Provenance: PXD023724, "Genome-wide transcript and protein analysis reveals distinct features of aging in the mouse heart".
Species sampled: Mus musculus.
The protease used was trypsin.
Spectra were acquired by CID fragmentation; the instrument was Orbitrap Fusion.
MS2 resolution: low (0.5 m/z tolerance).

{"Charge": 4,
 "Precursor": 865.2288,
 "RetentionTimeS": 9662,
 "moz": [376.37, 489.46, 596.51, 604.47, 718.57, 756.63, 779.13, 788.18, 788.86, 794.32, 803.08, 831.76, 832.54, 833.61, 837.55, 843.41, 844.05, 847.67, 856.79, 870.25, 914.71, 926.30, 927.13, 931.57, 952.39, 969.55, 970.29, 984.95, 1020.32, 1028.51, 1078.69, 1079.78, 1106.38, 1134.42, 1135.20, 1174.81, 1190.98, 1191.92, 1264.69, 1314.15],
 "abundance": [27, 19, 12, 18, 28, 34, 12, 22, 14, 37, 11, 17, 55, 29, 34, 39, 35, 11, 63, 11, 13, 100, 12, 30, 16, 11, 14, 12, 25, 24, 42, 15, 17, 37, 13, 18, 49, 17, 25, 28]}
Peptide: (+229.16)-LLQTLNRPDSELQLSTGNGLFVNNDLK(+229.16)
Match probability: 90%
Close rivals: n/a
Modified residues: a TMT 6/10/11-plex tag on the N-terminus and a TMT 6/10/11-plex tag on K27
Chemical formula: C146[13C]8H255N39[15N]2O48
Monoisotopic mass: 3456.8982 Da
Bond coverage: 11 of 26
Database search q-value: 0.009
Precursor neutral mass: 3456.886 Da
Order taken from the database: L1-L14, G17-G19
Explained peaks: y1 = 376.37, y2 = 489.46, y3 = 604.47, y4 = 718.57, y5 = 832.54, y6 = 931.57, y7 = 1078.69, y8²⁺ = 596.51, b14²⁺ = 926.30, b15²⁺ = 969.55, b16²⁺ = 1020.32, b19²⁺ = 1134.42, b20²⁺ = 1190.98, b22²⁺ = 1314.15, y8-NH3 = 1174.81, b21²⁺ or y21-H2O²⁺ = 1264.69, y5 iso1 = 833.61, y7 iso1 = 1079.78